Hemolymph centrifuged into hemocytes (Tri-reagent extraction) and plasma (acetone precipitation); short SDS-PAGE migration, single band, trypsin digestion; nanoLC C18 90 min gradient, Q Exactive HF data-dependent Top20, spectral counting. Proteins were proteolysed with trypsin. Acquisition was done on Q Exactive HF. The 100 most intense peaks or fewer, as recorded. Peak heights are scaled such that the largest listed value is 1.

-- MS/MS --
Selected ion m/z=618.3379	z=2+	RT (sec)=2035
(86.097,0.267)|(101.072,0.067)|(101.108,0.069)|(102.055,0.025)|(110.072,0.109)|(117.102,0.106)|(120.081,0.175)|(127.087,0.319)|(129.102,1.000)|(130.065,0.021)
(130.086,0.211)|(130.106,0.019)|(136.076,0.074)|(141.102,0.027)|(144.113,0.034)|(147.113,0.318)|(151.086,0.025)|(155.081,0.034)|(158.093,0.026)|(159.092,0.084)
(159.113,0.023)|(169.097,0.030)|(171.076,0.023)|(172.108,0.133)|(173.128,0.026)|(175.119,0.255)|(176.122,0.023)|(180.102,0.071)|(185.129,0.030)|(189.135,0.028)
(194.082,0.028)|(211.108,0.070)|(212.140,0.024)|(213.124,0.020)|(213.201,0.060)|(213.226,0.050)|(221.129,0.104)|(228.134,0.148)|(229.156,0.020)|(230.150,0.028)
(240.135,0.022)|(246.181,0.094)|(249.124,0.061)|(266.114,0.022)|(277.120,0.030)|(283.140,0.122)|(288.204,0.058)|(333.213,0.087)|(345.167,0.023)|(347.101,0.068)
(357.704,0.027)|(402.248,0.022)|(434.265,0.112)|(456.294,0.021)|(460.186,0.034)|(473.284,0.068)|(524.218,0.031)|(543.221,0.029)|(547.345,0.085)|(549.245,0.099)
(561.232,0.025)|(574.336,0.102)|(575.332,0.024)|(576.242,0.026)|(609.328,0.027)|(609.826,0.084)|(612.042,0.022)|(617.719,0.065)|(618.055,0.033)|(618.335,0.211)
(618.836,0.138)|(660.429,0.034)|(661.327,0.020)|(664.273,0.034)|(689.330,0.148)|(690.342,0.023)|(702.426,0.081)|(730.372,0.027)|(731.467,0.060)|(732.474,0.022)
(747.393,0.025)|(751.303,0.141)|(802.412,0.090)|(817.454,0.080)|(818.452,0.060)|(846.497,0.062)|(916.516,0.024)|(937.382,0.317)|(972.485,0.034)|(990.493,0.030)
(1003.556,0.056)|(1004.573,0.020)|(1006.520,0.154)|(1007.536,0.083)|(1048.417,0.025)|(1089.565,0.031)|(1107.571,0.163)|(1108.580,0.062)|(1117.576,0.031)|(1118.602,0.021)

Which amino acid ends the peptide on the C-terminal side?
Lysine (K)

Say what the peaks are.
y1 +K 147.11
y2 +V 246.18
y3 +S 333.21
y4 +T 434.27
y5 +L 547.35
y6 +L 660.43
y7 +A 731.47
y8 +D 846.50
y9 +C(cam) 1006.52
y10 +T 1107.57
b2 +KT 230.15
b5 +C(cam)DA 576.24
b6 +L 689.33
b6++ 345.17
b7 +L 802.41
b9 +TS 990.49
b10 +V 1089.57
y1-H2O 129.10
y1-NH3 130.09
y2-NH3 229.16
b2-H2O 212.14
b2-NH3 213.12
b9-H2O 972.49
a1 101.11
parent-H2O++ 609.33
parent-NH3++ 609.83
parent++ 618.34
internal C(cam)DA 347.10
internal C(cam)DAL 460.19
immonium L/I 86.10
y1-H2O isotope 130.11
parent++ isotope 618.84
y7 isotope 732.47
y10 isotope 1108.58

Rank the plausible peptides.
1. KTC(cam)DALLTSVK [99%]

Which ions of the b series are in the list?
b2, b5, b6, b7, b9 and b10.

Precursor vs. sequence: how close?
Against the calculated m/z of 618.3368, the error is +1.7 ppm.

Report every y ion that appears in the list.
y1, y2, y3, y4, y5, y6, y7, y8, y9 and y10.

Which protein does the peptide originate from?
proton-translocating NAD(P)(+) transhydrogenase (DPMN_022561, A0A9D4SBT4), residues 166 to 176.